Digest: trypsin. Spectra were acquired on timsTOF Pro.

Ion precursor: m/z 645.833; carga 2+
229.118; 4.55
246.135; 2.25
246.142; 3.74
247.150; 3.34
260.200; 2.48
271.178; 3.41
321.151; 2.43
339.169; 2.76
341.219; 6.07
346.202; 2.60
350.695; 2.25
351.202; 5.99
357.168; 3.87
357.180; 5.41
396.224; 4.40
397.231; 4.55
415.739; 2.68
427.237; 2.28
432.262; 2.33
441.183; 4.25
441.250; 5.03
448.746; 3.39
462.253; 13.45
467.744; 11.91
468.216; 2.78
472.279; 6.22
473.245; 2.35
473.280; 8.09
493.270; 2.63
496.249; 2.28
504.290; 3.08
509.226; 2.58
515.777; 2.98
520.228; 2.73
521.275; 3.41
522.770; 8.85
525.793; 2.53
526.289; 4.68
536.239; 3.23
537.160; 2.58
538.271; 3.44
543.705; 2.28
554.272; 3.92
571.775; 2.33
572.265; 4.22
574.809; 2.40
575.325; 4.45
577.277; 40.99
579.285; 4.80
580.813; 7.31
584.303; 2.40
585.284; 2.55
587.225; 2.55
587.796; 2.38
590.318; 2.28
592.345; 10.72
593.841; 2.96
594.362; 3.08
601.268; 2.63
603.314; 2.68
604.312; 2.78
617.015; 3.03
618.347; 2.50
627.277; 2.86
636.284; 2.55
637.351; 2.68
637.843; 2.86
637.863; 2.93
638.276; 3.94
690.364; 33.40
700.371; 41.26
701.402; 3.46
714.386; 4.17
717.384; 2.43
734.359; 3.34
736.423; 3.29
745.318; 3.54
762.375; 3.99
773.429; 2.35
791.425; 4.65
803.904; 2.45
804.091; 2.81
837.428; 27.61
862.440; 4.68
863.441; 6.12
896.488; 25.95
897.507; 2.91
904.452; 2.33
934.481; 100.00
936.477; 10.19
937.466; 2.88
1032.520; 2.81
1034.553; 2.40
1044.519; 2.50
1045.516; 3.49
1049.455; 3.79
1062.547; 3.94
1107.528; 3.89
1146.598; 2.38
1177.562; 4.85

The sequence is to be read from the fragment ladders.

In neutral form, the 2+ precursor at m/z 645.833 has a mass of 1289.651 Da.

y ladder, starting at 19.018 for water plus a proton, read from the C-terminus:
y ion 462.253: +443.235 = a gap, left open
y ion 577.277: +115.024 = D
y ion 690.364: +113.087 = L/I
y ion 837.428: +147.064 = F
y ion 934.481: +97.053 = P
y ion 1062.547: +128.066 = Q
y ion 1177.562: +115.015 = D
End of the y ladder to MH+: 113.10 = L/I

Beginning at a proton (1.007), read the b ions from the N-terminus:
b2 229.118: +228.111 = a mass that would fit D + L/I, or E + V, or M + P
b3 357.180: +128.062 = Q
b ion 714.386: +357.206 = a gap, left open

From these steps alone: LDQPFLD[gap 443.235]. Read L as L or I.

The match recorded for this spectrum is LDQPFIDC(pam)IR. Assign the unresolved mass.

443.235 Da is C(pam)IR, whose residues add up to 443.231.
Peptide mass: 1289.644 Da (calculated).

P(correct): 0.99
Explained peaks: b2 (229.118) | y2-NH3 (271.178) | b3-H2O (339.169) | b3 (357.180) | y3 (462.253) | y7(2+) (467.744) | y8-H2O(2+) (522.770) | y4 (577.277) | y5 (690.364) | b6 (714.386) | y6 (837.428) | y7 (934.481) | y8-H2O (1044.519) | y8-NH3 (1045.516) | y8 (1062.547) | y9 (1177.562)